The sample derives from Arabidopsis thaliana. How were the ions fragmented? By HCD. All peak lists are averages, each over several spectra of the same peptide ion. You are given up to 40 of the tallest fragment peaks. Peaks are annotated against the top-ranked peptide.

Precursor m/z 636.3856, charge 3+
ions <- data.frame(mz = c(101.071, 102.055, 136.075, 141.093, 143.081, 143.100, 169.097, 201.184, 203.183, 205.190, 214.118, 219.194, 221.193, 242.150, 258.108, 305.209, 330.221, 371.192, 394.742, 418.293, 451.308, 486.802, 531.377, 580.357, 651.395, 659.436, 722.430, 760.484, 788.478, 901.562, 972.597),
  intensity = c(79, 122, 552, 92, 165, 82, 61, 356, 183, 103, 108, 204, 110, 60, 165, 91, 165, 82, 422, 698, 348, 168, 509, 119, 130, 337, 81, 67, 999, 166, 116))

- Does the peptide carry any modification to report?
  Yep: an iTRAQ 8-plex tag on the N-terminus and an iTRAQ 8-plex tag on K13.

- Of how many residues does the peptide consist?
  Number of residues: 13.

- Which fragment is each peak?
  Imm-Q at 101.071, Imm-E at 102.055, int AA at 143.081, int AAA at 214.118, int IQ at 242.150, int QE at 258.108, intact tag at 305.209, int IQE at 371.192, b1 at 418.293, b2 at 531.377, y2 at 580.357, y3 at 651.395, b3 at 659.436, y4 at 722.430, a4 at 760.484, b4 at 788.478, b5 at 901.562, b6 at 972.597

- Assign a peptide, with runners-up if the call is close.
  [iTRAQ8plex]-LIQELAAAAAAEK[iTRAQ8plex] (99%)

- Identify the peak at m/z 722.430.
  m/z 722.430 corresponds to y4, i.e. the last 4 residues (AAEK), charge 1+.

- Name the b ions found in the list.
  b1, b2, b3, b4, b5 and b6.

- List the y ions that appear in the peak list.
  y2, y3 and y4.